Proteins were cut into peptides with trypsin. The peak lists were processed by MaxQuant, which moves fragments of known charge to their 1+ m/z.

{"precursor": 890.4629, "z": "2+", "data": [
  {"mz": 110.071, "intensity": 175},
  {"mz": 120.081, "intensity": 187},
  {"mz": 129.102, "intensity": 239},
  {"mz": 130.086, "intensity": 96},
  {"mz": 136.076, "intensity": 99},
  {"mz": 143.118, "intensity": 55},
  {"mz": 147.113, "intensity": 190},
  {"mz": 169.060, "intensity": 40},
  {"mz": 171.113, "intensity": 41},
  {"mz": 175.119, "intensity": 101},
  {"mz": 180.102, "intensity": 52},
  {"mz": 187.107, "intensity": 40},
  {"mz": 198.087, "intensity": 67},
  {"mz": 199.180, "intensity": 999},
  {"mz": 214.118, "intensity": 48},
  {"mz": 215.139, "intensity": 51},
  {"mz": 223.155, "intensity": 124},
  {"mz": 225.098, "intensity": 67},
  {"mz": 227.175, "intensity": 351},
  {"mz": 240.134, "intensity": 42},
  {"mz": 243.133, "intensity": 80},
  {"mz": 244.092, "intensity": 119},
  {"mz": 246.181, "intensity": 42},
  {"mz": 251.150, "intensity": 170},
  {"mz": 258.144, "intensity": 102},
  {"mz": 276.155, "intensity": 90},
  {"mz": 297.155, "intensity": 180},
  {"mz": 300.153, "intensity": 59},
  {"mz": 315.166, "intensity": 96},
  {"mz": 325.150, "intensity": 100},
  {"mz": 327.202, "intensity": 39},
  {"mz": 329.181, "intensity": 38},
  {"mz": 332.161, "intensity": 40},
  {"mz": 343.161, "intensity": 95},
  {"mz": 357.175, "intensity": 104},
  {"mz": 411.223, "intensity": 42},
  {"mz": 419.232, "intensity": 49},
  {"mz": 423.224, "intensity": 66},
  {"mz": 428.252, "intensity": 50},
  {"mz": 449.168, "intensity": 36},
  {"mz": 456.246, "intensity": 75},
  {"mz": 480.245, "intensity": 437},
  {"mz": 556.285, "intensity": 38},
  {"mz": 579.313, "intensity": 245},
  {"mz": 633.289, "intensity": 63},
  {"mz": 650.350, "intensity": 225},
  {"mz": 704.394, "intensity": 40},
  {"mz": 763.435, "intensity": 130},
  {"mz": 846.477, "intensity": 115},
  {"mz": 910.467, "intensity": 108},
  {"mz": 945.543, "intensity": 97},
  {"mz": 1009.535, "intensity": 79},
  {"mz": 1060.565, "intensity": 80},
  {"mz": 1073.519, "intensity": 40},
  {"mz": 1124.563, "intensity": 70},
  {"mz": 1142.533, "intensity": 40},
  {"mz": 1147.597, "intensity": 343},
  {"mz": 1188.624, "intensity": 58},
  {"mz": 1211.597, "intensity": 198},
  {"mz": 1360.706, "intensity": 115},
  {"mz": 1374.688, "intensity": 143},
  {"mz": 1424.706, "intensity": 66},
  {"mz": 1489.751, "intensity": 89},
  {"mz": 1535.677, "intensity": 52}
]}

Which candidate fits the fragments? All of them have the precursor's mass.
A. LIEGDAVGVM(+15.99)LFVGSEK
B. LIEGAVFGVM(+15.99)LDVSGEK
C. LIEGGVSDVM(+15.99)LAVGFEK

LIEGGVSDVM(+15.99)LAVGFEK, choice C.

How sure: 99%
Fragment matches:
- a2, 199.180
- y4, 480.245
- b2, 227.175
- y11-CH4SO, 1147.597
- y5, 579.313
- y1-H2O, 129.102
- y6, 650.350
- y11, 1211.597
- y1, 147.113
- imm(F), 120.081
- y7, 763.435
- int(EGG), 244.092
- y14-CH4SO, 1360.706
- y8-CH4SO, 846.477
- y8, 910.467
- int(IEGG), 357.175
- y2-H2O, 258.144
- y9-CH4SO, 945.543
- y1-NH3, 130.086
- int(EGGV), 343.161
- y2, 276.155
- y15-CH4SO, 1489.751
- y10-CH4SO, 1060.565
- int(IE), 243.133
- y9, 1009.535
- y10, 1124.563
- y3, 423.224
- y14, 1424.706
- int(IEG), 300.153
- int(AV-CO), 143.118
- int(IE-CO), 215.139
- int(GGV), 214.118
- int(AV), 171.113
- int(M(+15.99)LA), 332.161
- int(VS), 187.107
- int(SDVM(+15.99)), 449.168